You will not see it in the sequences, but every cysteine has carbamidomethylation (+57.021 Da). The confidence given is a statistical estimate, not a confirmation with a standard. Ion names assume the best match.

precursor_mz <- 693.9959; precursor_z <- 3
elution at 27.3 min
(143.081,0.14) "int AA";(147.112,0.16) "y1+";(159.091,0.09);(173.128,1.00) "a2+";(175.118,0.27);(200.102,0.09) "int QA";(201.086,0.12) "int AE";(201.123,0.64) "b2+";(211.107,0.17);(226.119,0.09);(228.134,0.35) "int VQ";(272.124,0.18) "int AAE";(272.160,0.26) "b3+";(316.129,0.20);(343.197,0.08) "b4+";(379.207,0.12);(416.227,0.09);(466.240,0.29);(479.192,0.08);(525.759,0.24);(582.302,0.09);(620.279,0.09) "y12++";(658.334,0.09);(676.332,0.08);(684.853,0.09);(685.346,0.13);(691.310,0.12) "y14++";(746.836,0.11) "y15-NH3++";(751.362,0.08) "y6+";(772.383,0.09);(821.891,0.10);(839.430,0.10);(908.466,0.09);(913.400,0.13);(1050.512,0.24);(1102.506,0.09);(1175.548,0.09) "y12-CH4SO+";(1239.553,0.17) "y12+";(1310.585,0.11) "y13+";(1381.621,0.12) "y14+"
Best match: SLAAEVQAAGGTGTDM[Oxidation]KEAEK
Assignment confidence: 0.90
Alternatives: none close
Chemical formula: C84H142N24O35S; Theoretical neutral mass: 2078.9790 Da; Precursor error: -6.3 ppm; Share of listed intensity explained: 57%; Bond coverage: 8 of 20; Protein match: DUF4168 domain-containing protein (PTTT1_LOCUS4882, A0A8J9SEI0); Residues: 100-120; Residues the ladder does not order: S1-L2, E5-Q7, G10-D15, M16-E20

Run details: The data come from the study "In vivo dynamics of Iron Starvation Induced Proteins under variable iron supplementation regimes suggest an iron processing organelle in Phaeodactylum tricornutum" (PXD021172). The sample analysed here came from Phaeodactylum tricornutum. Sample conditions: material: cells. Peptides were generated by digestion with trypsin. The data come from Q Exactive Plus.